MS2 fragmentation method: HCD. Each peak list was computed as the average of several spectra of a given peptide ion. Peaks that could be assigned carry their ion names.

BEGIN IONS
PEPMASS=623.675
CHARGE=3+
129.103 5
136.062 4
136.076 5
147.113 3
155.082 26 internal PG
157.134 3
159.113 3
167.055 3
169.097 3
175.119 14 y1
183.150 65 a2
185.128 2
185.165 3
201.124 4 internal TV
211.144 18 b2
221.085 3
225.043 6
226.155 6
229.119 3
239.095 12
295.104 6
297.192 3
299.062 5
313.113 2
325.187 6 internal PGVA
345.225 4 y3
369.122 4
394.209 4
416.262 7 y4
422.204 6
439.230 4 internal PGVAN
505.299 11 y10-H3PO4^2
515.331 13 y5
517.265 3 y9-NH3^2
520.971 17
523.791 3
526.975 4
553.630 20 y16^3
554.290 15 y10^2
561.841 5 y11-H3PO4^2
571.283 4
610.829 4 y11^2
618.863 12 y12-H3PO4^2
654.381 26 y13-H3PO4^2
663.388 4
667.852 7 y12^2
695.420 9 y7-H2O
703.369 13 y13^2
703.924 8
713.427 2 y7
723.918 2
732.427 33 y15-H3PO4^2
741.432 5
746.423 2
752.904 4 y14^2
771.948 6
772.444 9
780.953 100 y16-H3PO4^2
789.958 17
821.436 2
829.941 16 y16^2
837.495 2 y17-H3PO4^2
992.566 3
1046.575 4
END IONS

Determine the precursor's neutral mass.
Evaluating 3 × (m/z − 1.00728) gives 1868.003 Da.

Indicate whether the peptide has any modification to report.
Reportable modification: yes; phosphorylation on T10.

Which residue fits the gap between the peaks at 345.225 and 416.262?
The gap amounts to 71.037; the matching residue is alanine (A) at residue mass 71.037.

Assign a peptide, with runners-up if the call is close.
PLPGVANIGT(+79.97)RPTVAGIR
Match confidence: 0.85
Not ruled out: PLPGVANIGTRPT(+79.97)VAGIR - 0.15